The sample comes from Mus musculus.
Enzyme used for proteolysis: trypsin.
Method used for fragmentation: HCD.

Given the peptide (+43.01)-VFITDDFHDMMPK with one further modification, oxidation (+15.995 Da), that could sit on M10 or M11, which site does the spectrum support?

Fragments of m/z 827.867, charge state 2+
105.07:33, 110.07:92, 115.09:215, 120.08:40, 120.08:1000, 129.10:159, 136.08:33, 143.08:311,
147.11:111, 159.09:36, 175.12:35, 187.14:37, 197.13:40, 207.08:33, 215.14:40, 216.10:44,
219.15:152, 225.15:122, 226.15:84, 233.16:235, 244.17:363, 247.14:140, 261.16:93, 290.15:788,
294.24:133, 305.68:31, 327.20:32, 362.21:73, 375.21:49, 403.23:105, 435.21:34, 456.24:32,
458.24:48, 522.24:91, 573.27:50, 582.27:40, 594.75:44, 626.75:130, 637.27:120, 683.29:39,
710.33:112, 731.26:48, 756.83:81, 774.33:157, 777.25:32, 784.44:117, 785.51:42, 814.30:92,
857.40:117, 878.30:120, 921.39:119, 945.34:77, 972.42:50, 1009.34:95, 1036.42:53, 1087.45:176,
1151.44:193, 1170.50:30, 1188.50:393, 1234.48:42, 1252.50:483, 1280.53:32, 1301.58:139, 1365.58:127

Placement on M10 fits y3 at 375.21 and b10 at 1280.53; placement on M11 does not. Modified at M10: (+43.01)-VFITDDFHDM(+15.99)MPK.

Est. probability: 0.85
Matched peaks:
- immonium H, 110.07
- a1, 115.09
- immonium F, 120.08
- y1-H2O, 129.10
- b1, 143.08
- y1, 147.11
- IT-CO internal, 187.14
- IT-H2O internal, 197.13
- IT internal, 215.14
- y2-H2O, 226.15
- FI-CO internal, 233.16
- y2, 244.17
- FI internal, 261.16
- b2, 290.15
- FIT internal, 362.21
- y3, 375.21
- b3, 403.23
- y4-CH4SO, 458.24
- y4, 522.24
- y5-CH4SO, 573.27
- y10-CH4SO++, 594.75
- y10++, 626.75
- y5, 637.27
- y11++, 683.29
- y6-CH4SO, 710.33
- y12++, 756.83
- y6, 774.33
- y7-CH4SO, 857.40
- y7, 921.39
- y8-CH4SO, 972.42
- y8, 1036.42
- y9-CH4SO, 1087.45
- y9, 1151.44
- y10-CH4SO, 1188.50
- y10-H2O, 1234.48
- y10, 1252.50
- b10, 1280.53
- y11-CH4SO, 1301.58
- y11, 1365.58